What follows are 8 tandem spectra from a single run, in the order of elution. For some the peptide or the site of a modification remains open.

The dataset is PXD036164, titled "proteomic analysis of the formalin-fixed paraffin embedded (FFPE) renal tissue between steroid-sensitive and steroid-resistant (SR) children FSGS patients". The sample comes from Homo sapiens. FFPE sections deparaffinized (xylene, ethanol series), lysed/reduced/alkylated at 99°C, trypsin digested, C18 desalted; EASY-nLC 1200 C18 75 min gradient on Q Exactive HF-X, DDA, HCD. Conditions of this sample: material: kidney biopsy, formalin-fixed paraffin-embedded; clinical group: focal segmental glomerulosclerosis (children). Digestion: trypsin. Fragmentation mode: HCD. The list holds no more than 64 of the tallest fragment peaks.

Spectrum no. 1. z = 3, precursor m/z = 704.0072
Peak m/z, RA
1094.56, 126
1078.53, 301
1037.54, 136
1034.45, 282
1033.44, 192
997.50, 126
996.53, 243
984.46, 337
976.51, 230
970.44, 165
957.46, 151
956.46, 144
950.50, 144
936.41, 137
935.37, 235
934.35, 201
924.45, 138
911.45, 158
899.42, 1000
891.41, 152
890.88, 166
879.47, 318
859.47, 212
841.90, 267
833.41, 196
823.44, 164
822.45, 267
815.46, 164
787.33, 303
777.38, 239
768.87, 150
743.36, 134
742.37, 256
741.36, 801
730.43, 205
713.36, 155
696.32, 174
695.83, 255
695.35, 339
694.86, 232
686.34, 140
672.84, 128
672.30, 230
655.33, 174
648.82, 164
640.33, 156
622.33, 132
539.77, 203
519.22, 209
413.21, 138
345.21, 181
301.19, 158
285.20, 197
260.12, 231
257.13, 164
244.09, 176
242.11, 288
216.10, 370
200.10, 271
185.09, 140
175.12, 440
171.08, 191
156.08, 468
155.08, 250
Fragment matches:
ion	m/z
y1	175.12
y6	730.43
y7	859.47
y8	996.53
y10++	648.82
y11++	713.36
y12++	777.38
y13++	841.90
y14++	899.42
y16++	984.46
b3	200.10
y12-NH3++	768.87
y14-NH3++	890.88
Match: AAGIDEQENWHEGK[Methyl]ENIR (confidence 60%) / AAGIDEQENWHEGKE[Methyl]NIR (confidence 20%)
Too few site-determining ions to place the modification firmly.
Source protein: Cytosol aminopeptidase (LAP3, P28838)

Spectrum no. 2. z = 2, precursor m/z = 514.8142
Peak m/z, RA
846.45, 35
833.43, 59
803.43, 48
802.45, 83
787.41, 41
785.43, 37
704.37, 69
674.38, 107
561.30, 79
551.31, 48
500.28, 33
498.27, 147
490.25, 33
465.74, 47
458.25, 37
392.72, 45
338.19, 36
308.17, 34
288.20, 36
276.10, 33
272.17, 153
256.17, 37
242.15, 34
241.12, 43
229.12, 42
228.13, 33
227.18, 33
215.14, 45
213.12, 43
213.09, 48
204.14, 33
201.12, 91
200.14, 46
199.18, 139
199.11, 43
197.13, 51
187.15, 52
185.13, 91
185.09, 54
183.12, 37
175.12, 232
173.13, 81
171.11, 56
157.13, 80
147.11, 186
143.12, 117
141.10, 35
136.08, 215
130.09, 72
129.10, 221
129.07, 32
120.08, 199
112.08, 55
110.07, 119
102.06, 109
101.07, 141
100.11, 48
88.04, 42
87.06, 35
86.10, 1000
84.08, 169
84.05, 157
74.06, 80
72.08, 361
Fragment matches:
ion	m/z
y1	175.12
y4	561.30
y6	802.45
b2	227.18
y6-H2O++	392.72
a2	199.18
internal LTEK[Formyl]	500.28
immonium T	74.06
immonium E-H2O	84.05
immonium L/I	86.10
immonium Q	101.07
immonium E	102.06
Match: LLQLTEK[Formyl]R (confidence 45%)

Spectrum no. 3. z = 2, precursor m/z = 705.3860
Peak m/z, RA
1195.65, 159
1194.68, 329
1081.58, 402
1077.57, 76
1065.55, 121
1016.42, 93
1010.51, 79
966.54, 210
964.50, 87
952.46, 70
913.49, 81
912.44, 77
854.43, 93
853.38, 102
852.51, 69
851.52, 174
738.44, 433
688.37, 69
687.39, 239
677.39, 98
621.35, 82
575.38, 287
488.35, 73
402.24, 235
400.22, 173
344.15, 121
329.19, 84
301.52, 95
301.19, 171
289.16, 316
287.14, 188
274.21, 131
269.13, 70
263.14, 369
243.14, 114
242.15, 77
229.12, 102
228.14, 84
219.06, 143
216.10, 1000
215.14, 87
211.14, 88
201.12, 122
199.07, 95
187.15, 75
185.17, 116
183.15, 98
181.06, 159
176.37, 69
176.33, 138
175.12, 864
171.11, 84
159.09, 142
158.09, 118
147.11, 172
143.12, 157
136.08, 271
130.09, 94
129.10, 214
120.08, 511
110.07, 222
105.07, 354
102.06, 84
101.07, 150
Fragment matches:
ion	m/z
y2	274.21
y4	488.35
y5	575.38
y6	738.44
y7	851.52
y8	966.54
y9	1081.58
y10	1194.68
b2	216.10
b3	329.19
b2-NH3	199.07
a3	301.19
immonium Q	101.07
immonium Y	136.08
Match: SQIDDLYSTIK[Dimethyl]V (confidence 90%)
Monoisotopic mass: 1408.7450 Da | Precursor error: +8.9 ppm | Source protein: Long-chain-fatty-acid--CoA ligase 1 (ACSL1, P33121) | Order not fixed by the main ion series: S1-Q2, T9-I10, K11-V12

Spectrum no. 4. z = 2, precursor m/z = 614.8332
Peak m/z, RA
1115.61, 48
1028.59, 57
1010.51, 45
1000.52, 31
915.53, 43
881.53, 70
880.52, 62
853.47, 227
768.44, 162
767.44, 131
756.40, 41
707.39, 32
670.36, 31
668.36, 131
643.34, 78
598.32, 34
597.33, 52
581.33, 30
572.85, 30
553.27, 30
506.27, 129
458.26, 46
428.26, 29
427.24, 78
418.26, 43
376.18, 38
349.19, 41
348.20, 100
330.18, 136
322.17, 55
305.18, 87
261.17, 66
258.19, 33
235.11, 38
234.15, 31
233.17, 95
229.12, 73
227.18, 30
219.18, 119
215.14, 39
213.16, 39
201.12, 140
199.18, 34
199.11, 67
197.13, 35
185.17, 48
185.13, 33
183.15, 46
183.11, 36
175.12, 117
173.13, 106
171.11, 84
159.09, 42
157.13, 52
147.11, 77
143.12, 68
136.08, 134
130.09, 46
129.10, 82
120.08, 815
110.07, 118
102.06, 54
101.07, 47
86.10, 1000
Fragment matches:
ion	m/z
y1	175.12
y4	506.27
y5	643.34
y5++	322.17
y6	756.40
y7	853.47
y7++	427.24
y8	1000.52
b2	229.12
b3	376.18
a2	201.12
a3	348.20
internal SF	235.11
immonium L/I	86.10
immonium H	110.07
immonium F	120.08
Match: [Formyl]-SIFPIHPSFR (confidence 35%)

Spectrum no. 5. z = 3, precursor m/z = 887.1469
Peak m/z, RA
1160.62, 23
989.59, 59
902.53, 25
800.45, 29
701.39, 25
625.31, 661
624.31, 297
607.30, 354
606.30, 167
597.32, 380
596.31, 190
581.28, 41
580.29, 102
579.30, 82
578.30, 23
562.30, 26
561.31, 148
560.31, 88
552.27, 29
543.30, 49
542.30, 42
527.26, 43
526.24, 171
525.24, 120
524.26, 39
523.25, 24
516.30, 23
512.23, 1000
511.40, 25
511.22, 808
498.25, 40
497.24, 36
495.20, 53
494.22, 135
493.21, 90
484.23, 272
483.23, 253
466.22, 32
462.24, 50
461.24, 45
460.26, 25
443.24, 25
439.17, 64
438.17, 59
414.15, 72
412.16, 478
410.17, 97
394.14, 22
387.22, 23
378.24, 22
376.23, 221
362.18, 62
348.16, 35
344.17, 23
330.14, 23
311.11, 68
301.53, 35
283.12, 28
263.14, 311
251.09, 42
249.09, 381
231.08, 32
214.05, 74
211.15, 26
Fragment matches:
ion	m/z
y3	387.22
y6	701.39
y7	800.45
y11	1160.62
b8	902.53
b9	989.59
y4-NH3	484.23
b4-H2O	516.30
Match: RYTIAALLSPYSYSTTAVVTNPK[Methyl]E (confidence 25%) / RYTIAALLSPYSYSTTAVVTNPKE[Methyl] (confidence 10%)
Too few site-determining ions to place the modification firmly.

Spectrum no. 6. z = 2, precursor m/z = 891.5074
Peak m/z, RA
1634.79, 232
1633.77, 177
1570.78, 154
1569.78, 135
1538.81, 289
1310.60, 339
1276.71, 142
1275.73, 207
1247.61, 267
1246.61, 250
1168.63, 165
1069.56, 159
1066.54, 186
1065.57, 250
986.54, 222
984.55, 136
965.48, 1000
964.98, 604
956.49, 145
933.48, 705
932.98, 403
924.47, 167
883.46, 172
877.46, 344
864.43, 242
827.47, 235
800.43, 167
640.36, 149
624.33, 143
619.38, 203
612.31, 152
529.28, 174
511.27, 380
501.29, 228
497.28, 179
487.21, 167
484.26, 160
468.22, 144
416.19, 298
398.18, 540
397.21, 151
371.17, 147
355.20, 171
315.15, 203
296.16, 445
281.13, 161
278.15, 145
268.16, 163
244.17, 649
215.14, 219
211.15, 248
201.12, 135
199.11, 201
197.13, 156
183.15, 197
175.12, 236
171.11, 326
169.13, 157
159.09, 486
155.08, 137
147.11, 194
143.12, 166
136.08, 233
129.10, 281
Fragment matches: none made
Match: no reliable match

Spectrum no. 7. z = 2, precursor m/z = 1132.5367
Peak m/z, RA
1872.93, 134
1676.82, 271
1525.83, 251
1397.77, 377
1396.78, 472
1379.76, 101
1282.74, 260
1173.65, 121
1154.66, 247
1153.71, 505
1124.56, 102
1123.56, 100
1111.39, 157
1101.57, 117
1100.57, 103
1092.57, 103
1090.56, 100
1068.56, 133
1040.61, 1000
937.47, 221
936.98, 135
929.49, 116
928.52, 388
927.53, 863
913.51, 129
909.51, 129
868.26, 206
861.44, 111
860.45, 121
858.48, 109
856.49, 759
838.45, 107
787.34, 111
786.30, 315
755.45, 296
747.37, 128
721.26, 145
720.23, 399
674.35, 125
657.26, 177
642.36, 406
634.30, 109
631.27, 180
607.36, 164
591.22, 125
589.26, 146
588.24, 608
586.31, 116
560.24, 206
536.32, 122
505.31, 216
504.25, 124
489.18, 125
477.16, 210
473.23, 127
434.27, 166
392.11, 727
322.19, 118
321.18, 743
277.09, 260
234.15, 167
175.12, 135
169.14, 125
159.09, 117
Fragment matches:
ion	m/z
y2	234.15
y3	321.18
y4	434.27
y5	505.31
y6	642.36
y7	755.45
y8	856.49
y9	927.53
y10	1040.61
y11	1153.71
y12	1282.74
y13	1396.78
y14	1525.83
y15	1676.82
y17	1872.93
y17++	936.98
b2	277.09
b3	392.11
b5	588.24
b7	868.26
y9-H2O	909.51
y13-NH3	1379.76
a5	560.24
internal LHA	322.19
y17++ M+1	937.47
Match: M[Oxidation]EDPVC[Trioxidation]ENEILATLHAISSK (confidence 90%)
Monoisotopic mass: 2263.0348 Da | Precursor error: +10.6 ppm | Source protein: Glycine dehydrogenase (decarboxylating), mitochondrial (GLDC, P23378) | Order not fixed by the main ion series: M1-E2, P4-V5, S19-K20

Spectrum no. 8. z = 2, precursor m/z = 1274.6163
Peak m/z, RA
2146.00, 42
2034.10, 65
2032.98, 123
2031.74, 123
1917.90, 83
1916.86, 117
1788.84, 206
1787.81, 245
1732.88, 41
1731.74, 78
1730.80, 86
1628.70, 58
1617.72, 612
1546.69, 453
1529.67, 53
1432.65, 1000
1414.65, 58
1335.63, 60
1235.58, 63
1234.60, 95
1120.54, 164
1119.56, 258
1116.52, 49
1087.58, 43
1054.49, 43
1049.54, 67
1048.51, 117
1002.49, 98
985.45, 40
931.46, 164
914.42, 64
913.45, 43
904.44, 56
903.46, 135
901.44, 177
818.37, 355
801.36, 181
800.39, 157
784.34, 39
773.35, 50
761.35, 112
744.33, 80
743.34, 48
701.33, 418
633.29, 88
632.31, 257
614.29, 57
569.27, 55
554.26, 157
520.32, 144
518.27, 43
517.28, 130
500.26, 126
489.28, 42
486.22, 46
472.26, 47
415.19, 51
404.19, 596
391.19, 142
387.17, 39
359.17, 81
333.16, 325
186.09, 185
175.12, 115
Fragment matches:
ion	m/z
y1	175.12
y3	391.19
y4	554.26
y5	701.33
y7	901.44
y8	1048.51
y9	1119.56
y11	1335.63
b2	186.09
b3	333.16
b4	404.19
b5	517.28
b6	632.31
b7	761.35
b8	818.37
b9	931.46
b10	1002.49
b7-H2O	743.34
b9-H2O	913.45
b17-H2O	1730.80
a5	489.28
a9	903.46
internal LDEG	415.19
internal PTDAFT	633.29
Match: [Carbamidomethyl]-AGFALDEGIANPTDAFTVFYSER (confidence 75%)